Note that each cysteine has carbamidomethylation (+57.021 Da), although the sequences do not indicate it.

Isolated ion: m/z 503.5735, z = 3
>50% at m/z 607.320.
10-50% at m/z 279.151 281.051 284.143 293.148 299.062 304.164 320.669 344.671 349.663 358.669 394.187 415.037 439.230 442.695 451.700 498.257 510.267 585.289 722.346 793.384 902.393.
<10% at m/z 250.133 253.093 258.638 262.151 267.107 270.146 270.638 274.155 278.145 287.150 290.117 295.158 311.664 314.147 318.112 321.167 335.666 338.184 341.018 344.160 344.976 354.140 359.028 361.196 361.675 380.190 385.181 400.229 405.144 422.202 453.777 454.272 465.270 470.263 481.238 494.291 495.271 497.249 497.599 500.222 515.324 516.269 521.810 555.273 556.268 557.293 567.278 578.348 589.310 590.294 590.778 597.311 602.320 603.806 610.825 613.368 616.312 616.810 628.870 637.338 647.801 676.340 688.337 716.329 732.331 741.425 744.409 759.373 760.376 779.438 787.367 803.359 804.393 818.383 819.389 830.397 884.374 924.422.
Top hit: FRGHSMADPATYR
Confidence: 99%
Mods: none
Formula: C65H97N21O19S
Theoretical neutral mass: 1507.6990 Da
Share of listed intensity explained: 67%
Cleavages seen: 9 of 12
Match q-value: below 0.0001
Organism: Myxococcus xanthus
Precursor neutral mass: 1507.699 Da
Residues the ladder does not order: F1-G3, Y12-R13
Marked peaks:
y5 607.320
b5++ 293.148
b8++ 451.700
y5++ 304.164
b4 498.257
b8 902.393
y7 793.384
b6++ 358.669
y4 510.267
b5 585.289
b7++ 394.187
y6 722.346
y3 439.230
b5-H2O++ 284.143
b6-H2O++ 349.663
b8-H2O++ 442.695
b5-H2O 567.278
b7 787.367
int PAT 270.146
b6 716.329
y5-NH3 590.294
a4 470.263
b7-H2O++ 385.181
y8 924.422
a7 759.373
y5-H2O++ 295.158
int MAD 318.112
y6++ 361.675
y2 338.184
y5-H2O 589.310
b2-NH3 287.150
a6 688.337
b9++ 500.222
int SMA 290.117
int SMAD 405.144
a5 557.293
y3-NH3 422.202
b3 361.196

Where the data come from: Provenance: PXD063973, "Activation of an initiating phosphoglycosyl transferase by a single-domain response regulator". The analysed material came from Myxococcus xanthus DK 1622. Proteins were cut into peptides with trypsin. These are HCD spectra acquired on Orbitrap Exploris 480.